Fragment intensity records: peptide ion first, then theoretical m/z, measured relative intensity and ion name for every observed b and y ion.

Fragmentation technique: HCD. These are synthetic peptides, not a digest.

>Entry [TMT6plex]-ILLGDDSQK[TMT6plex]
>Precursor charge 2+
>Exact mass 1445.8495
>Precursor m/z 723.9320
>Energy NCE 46
mass | rel. int. | label
343.254 | 100 | b1
376.276 | 30 | y1
456.338 | 49 | b2
504.334 | 7 | y2
569.422 | 10 | b3
591.366 | 22 | y3
626.444 | 3 | b4
706.393 | 7 | y4
741.471 | 7 | b5
821.420 | 2 | y5
856.498 | 7 | b6
878.442 | 6 | y6
943.530 | 1 | b7
991.526 | 3 | y7
1104.610 | 2 | y8
END

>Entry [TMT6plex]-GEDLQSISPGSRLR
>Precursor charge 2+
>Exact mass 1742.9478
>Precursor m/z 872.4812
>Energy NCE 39
mass | rel. int. | label
175.119 | 23 | y1
287.192 | 9 | b1
288.203 | 9 | y2
416.234 | 19 | b2
444.304 | 3 | y3
486.783 | 1 | y9^2
531.261 | 100 | b3
550.812 | 1 | y10^2
588.358 | 3 | y5
607.354 | 21 | y11^2
644.345 | 15 | b4
664.868 | 5 | y12^2
685.410 | 10 | y6
728.883 | 10 | b12^2
729.389 | 8 | y13^2
772.404 | 24 | b5
785.425 | 8 | b13^2
859.436 | 20 | b6
885.526 | 3 | y8
972.520 | 13 | b7
1059.552 | 13 | b8
1100.617 | 3 | y10
1213.701 | 9 | y11
END

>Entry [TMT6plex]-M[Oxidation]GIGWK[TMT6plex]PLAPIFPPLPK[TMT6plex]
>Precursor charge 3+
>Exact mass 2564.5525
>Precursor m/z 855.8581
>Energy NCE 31
mass | rel. int. | label
376.276 | 5 | y1
390.763 | 57 | y5^2
464.297 | 5 | y6^2
473.328 | 52 | y2
569.365 | 5 | y8^2
574.339 | 24 | b6^2
586.413 | 5 | y3
679.407 | 19 | b8^2
683.465 | 33 | y4
714.926 | 90 | b9^2
780.518 | 100 | y5
819.994 | 43 | b11^2
893.528 | 76 | b12^2
927.586 | 24 | y6
1010.132 | 5 | y14^2
1047.123 | 5 | b15^2
1095.184 | 5 | y16^2
1137.723 | 43 | y8
1147.670 | 5 | b6
1208.760 | 5 | y9
1418.897 | 10 | y11
1428.844 | 10 | b9
1786.049 | 5 | b12
END

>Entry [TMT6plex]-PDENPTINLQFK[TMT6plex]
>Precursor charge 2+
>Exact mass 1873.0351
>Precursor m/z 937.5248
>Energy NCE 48
mass | rel. int. | label
327.223 | 2 | b1
376.276 | 25 | y1
442.250 | 100 | b2
523.344 | 16 | y2
571.292 | 30 | b3
651.403 | 5 | y3
685.335 | 36 | b4
764.487 | 2 | y4
782.388 | 7 | b5
878.530 | 2 | y5
883.436 | 7 | b6
996.520 | 1 | b7
1110.563 | 2 | b8
END

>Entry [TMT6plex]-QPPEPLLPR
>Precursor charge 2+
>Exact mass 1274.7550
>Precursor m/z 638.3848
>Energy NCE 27
mass | rel. int. | label
175.119 | 2 | y1
272.172 | 5 | y2
358.229 | 100 | b1
455.282 | 3 | b2
459.774 | 16 | y8^2
595.393 | 32 | y5
681.377 | 25 | b4
821.488 | 3 | y7
891.514 | 4 | b6
918.541 | 56 | y8
1004.598 | 6 | b7
END

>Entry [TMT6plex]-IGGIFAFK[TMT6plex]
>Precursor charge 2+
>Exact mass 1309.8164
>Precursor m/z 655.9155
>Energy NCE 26
mass | rel. int. | label
343.254 | 91 | b1
376.276 | 58 | y1
400.276 | 23 | b2
457.297 | 15 | b3
523.344 | 35 | y2
570.381 | 65 | b4
594.381 | 34 | y3
717.450 | 32 | b5
741.450 | 63 | y4
788.487 | 30 | b6
854.534 | 10 | y5
911.555 | 20 | y6
935.555 | 29 | b7
968.577 | 100 | y7
END

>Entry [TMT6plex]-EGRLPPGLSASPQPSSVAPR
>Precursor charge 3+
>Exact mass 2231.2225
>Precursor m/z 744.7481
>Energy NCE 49
mass | rel. int. | label
172.108 | 26 | y3^2
175.119 | 97 | y1
272.172 | 77 | y2
286.671 | 67 | b3^2
343.209 | 62 | y3
359.213 | 67 | b1
391.740 | 15 | b5^2
416.234 | 46 | b2
440.266 | 8 | b6^2
442.277 | 15 | y4
468.777 | 26 | b7^2
513.272 | 5 | y10^2
525.319 | 26 | b8^2
529.309 | 33 | y5
568.835 | 54 | b9^2
572.335 | 69 | b3
592.307 | 10 | y12^2
604.353 | 28 | b10^2
616.341 | 36 | y6
647.869 | 36 | b11^2
685.419 | 10 | b4
713.394 | 100 | y7
760.425 | 8 | b13^2
841.453 | 10 | y8
936.546 | 15 | b7
938.505 | 49 | y9
1025.537 | 15 | y10
1096.575 | 10 | y11
1136.662 | 13 | b9
1183.607 | 8 | y12
1450.765 | 8 | y15
1547.818 | 8 | y16
END

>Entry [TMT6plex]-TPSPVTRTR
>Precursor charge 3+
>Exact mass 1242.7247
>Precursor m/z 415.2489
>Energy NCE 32
mass | rel. int. | label
175.119 | 41 | y1
267.161 | 3 | y4^2
276.167 | 8 | y2
331.218 | 43 | b1
365.222 | 19 | y6^2
408.738 | 5 | y7^2
457.264 | 80 | y8^2
484.790 | 10 | b7^2
515.303 | 100 | b3
533.315 | 16 | y4
535.314 | 8 | b8^2
632.384 | 6 | y5
711.424 | 9 | b5
729.437 | 12 | y6
816.469 | 6 | y7
913.521 | 6 | y8
END

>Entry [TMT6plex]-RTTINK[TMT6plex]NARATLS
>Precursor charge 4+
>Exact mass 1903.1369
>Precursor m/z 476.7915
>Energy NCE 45
mass | rel. int. | label
106.050 | 64 | y1
193.639 | 60 | b1^2
219.134 | 24 | y2
244.163 | 17 | b2^2
294.687 | 24 | b3^2
351.229 | 12 | b4^2
386.271 | 12 | b1
391.589 | 50 | b6^3
408.250 | 26 | b5^2
429.603 | 100 | b7^3
439.600 | 5 | y10^3
453.282 | 90 | b8^3
505.316 | 26 | b9^3
528.995 | 12 | b10^3
545.333 | 29 | y8^2
586.879 | 19 | b6^2
602.354 | 62 | y9^2
618.357 | 24 | y6
643.901 | 26 | b7^2
658.896 | 21 | y10^2
679.419 | 26 | b8^2
701.451 | 10 | b4
709.420 | 10 | y11^2
732.400 | 31 | y7
759.944 | 12 | y12^2
815.494 | 14 | b5
END

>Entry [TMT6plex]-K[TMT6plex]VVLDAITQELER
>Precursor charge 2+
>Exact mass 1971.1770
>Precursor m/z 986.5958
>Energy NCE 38
mass | rel. int. | label
175.119 | 67 | y1
304.162 | 4 | y2
417.246 | 20 | y3
542.860 | 31 | b6^2
546.288 | 6 | y4
587.428 | 52 | b1
599.402 | 26 | b7^2
649.926 | 13 | b8^2
674.347 | 4 | y5
686.497 | 20 | b2
713.955 | 12 | b9^2
775.394 | 9 | y6
778.477 | 21 | b10^2
785.565 | 20 | b3
835.019 | 4 | b11^2
888.479 | 4 | y7
898.649 | 9 | b4
959.516 | 100 | y8
1013.676 | 54 | b5
1074.543 | 10 | y9
1084.713 | 13 | b6
1187.627 | 12 | y10
1197.797 | 11 | b7
1286.695 | 15 | y11
1385.763 | 19 | y12
1555.946 | 5 | b10
END

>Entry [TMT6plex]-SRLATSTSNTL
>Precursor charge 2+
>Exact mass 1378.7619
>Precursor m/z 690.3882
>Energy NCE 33
mass | rel. int. | label
132.102 | 5 | y1
233.150 | 22 | y2
317.202 | 3 | b1
379.740 | 4 | b5^2
423.256 | 3 | b6^2
434.225 | 2 | y4
473.303 | 4 | b2
473.780 | 8 | b7^2
517.296 | 15 | b8^2
574.317 | 87 | b9^2
624.841 | 100 | b10^2
657.424 | 3 | b4
758.472 | 2 | b5
845.504 | 3 | b6
946.552 | 7 | b7
1033.584 | 8 | b8
1063.574 | 2 | y10
1147.627 | 17 | b9
1248.675 | 2 | b10
END